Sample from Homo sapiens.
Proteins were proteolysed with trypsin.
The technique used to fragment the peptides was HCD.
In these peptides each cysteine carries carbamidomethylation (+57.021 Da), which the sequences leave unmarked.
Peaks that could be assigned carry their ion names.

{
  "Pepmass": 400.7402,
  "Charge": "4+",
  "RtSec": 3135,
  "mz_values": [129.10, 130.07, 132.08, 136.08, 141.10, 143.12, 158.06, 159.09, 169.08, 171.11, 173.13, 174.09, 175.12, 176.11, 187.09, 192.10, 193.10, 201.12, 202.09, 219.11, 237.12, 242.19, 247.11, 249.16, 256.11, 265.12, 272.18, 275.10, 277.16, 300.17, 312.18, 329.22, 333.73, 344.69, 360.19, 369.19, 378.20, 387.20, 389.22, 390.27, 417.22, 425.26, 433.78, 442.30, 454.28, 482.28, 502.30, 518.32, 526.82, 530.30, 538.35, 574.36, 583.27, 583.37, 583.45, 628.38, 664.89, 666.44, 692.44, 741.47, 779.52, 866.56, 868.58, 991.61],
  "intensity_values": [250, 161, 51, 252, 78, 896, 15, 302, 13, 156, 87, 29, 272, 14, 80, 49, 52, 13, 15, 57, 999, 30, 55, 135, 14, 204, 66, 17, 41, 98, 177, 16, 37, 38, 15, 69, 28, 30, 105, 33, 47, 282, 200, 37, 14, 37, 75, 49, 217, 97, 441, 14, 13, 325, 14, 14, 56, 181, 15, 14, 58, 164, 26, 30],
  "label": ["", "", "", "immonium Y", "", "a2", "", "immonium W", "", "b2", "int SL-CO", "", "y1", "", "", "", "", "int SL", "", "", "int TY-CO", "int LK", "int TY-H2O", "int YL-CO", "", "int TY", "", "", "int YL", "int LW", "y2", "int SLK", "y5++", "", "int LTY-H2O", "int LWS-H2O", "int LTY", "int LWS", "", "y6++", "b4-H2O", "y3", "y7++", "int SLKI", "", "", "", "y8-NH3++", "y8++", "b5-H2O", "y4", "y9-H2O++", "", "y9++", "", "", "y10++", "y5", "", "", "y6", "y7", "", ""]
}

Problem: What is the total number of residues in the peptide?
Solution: Residue count: 13.

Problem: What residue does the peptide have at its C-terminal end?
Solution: That is arginine (R).

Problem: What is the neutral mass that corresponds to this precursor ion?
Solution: (m/z − 1.00728) × 4 = 1598.932 Da.

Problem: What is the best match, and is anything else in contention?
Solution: GLTYLWSLKILHR (prob. 99%)

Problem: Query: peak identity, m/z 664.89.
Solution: m/z 664.89, ion y10++, the last 10 residues (YLWSLKILHR), charge 2+.

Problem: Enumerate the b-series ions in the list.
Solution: b2.

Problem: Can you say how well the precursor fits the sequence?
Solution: Calculated m/z 400.7397 implies an error of +1.3 ppm.

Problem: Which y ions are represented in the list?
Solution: y1, y2, y3, y4, y5, y6, y7, y8, y9 and y10.